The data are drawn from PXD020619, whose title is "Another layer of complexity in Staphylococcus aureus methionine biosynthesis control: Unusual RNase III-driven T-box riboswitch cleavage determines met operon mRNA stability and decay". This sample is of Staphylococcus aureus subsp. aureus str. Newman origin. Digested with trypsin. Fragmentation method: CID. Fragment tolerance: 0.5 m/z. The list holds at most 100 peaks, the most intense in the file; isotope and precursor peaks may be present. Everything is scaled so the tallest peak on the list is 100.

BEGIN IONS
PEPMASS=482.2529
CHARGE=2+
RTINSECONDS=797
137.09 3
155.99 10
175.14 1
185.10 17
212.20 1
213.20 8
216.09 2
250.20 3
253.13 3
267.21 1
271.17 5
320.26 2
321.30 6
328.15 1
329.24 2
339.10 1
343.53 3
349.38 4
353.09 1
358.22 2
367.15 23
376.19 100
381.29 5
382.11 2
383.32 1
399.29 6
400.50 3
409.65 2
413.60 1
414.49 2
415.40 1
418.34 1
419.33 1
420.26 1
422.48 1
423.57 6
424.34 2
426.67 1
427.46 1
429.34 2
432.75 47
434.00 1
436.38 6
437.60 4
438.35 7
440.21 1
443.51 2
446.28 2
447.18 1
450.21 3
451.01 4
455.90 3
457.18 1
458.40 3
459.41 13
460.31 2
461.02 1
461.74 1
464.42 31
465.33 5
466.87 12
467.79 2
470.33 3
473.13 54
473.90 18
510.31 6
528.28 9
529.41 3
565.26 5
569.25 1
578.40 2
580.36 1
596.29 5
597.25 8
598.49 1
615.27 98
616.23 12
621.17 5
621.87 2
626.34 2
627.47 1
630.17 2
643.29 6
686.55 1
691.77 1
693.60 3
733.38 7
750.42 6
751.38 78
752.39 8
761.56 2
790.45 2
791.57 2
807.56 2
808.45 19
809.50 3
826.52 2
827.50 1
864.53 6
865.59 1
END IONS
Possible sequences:
1. VLK[Label:13C(6)15N(2)]SEQDH | 0.99
Mods: a heavy SILAC label on K3; Theoretical neutral mass: 962.4913 Da; Precursor error: -0.0 ppm; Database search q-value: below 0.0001; Protein match: Uncharacterized protein (NWMN_0364, A0A0H3K685); Residues: 183-190; Measured neutral mass: 962.491 Da; Order taken from the database: none
Matched peaks:
155.99  y1
185.10  a2
213.20  b2
253.13  y2-H2O
271.17  y2
321.30  a3
349.38  b3
367.15  y6-H2O++
376.19  y6++
399.29  y3
432.75  y7++
436.38  b4
473.13  precursor-H2O++
510.31  y4-H2O
528.28  y4
529.41  y4 isotope
597.25  y5-H2O
615.27  y5
616.23  y5 isotope
733.38  y6-H2O
751.38  y6
752.39  y6 isotope
790.45  b7-H2O
808.45  b7
809.50  b7 isotope
864.53  y7
865.59  y7 isotope